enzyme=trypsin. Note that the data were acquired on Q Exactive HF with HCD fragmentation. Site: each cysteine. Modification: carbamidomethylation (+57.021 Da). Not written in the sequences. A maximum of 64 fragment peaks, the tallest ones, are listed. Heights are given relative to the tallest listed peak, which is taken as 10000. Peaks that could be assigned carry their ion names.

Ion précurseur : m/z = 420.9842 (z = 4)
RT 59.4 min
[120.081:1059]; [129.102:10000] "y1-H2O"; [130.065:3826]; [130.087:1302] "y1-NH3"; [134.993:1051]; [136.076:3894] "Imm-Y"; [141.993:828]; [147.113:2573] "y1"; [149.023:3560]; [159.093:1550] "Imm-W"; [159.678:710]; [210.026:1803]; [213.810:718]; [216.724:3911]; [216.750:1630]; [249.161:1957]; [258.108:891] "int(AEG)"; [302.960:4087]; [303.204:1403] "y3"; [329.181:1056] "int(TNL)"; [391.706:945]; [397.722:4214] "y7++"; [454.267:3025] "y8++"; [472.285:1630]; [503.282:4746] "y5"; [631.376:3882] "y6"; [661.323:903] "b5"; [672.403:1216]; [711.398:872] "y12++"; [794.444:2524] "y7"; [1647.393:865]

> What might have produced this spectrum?
MKWTNLLYKAEGVK, 0.99

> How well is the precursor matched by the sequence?
+0.5 ppm, based on a calculated m/z of 420.9840.

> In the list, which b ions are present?
b5.

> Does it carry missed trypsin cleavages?
Cleavage was missed after K2 and K9, for a total of 2.